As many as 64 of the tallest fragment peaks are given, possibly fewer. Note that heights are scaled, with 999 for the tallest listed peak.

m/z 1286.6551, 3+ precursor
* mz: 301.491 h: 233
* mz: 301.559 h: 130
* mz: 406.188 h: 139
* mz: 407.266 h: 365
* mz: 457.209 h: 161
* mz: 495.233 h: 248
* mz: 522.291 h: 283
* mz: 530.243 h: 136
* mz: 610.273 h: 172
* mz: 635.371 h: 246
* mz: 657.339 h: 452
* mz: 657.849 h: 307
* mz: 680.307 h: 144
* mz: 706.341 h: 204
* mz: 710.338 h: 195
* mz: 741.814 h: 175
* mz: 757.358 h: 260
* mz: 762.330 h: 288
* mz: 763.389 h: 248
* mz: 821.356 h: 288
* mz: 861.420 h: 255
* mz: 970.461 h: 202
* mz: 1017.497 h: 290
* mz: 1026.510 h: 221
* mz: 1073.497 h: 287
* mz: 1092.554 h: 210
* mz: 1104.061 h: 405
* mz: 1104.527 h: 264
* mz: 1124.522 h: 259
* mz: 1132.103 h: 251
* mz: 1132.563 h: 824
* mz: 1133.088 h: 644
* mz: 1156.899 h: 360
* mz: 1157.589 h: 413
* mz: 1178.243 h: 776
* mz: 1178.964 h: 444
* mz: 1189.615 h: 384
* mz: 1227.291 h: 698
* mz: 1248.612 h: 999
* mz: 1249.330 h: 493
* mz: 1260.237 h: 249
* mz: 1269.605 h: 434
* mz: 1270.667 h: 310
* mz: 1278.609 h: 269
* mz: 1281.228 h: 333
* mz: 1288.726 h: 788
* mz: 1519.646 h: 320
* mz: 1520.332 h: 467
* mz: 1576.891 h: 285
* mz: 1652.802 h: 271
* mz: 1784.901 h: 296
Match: DPNPM(ox)HIDATFNIIGPGIVLSNPDRPC(cam)HQIDLFK [good]
Modified residues: oxidation on M5 and carbamidomethylation on C27; Theoretical neutral mass: 3856.9029 Da; Error: +10.5 ppm; Intensity explained: 17%; Cleavages seen: 9 of 33; Neutral mass: 3856.943 Da; Order not shown by the fragments: D1-I7, D8-I14, P16-N22, P23-D24, P26-Q29, L32-K34
Annotated peaks:
* mz: 301.491 h: 233 assignment: ?
* mz: 301.559 h: 130 assignment: ?
* mz: 406.188 h: 139 assignment: ?
* mz: 407.266 h: 365 assignment: y3
* mz: 457.209 h: 161 assignment: ?
* mz: 495.233 h: 248 assignment: ?
* mz: 522.291 h: 283 assignment: y4
* mz: 530.243 h: 136 assignment: ?
* mz: 610.273 h: 172 assignment: ?
* mz: 635.371 h: 246 assignment: y5
* mz: 657.339 h: 452 assignment: y10(2+)
* mz: 657.849 h: 307 assignment: ?
* mz: 680.307 h: 144 assignment: ?
* mz: 706.341 h: 204 assignment: y11-NH3(2+)
* mz: 710.338 h: 195 assignment: ?
* mz: 741.814 h: 175 assignment: ?
* mz: 757.358 h: 260 assignment: ?
* mz: 762.330 h: 288 assignment: ?
* mz: 763.389 h: 248 assignment: y12(2+)
* mz: 821.356 h: 288 assignment: b7
* mz: 861.420 h: 255 assignment: ?
* mz: 970.461 h: 202 assignment: ?
* mz: 1017.497 h: 290 assignment: ?
* mz: 1026.510 h: 221 assignment: ?
* mz: 1073.497 h: 287 assignment: ?
* mz: 1092.554 h: 210 assignment: ?
* mz: 1104.061 h: 405 assignment: ?
* mz: 1104.527 h: 264 assignment: ?
* mz: 1124.522 h: 259 assignment: ?
* mz: 1132.103 h: 251 assignment: y20(2+)
* mz: 1132.563 h: 824 assignment: ?
* mz: 1133.088 h: 644 assignment: ?
* mz: 1156.899 h: 360 assignment: ?
* mz: 1157.589 h: 413 assignment: y9
* mz: 1178.243 h: 776 assignment: ?
* mz: 1178.964 h: 444 assignment: ?
* mz: 1189.615 h: 384 assignment: ?
* mz: 1227.291 h: 698 assignment: ?
* mz: 1248.612 h: 999 assignment: ?
* mz: 1249.330 h: 493 assignment: ?
* mz: 1260.237 h: 249 assignment: ?
* mz: 1269.605 h: 434 assignment: ?
* mz: 1270.667 h: 310 assignment: ?
* mz: 1278.609 h: 269 assignment: ?
* mz: 1281.228 h: 333 assignment: ?
* mz: 1288.726 h: 788 assignment: ?
* mz: 1519.646 h: 320 assignment: ?
* mz: 1520.332 h: 467 assignment: ?
* mz: 1576.891 h: 285 assignment: ?
* mz: 1652.802 h: 271 assignment: b15
* mz: 1784.901 h: 296 assignment: ?

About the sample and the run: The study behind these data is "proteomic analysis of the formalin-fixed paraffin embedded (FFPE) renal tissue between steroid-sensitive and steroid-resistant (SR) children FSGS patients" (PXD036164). The sample derives from Homo sapiens. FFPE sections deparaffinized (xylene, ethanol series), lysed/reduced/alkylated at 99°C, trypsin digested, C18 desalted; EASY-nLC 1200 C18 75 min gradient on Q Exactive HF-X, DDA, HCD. The peptides come from proteins digested with trypsin. Fragmentation method: HCD.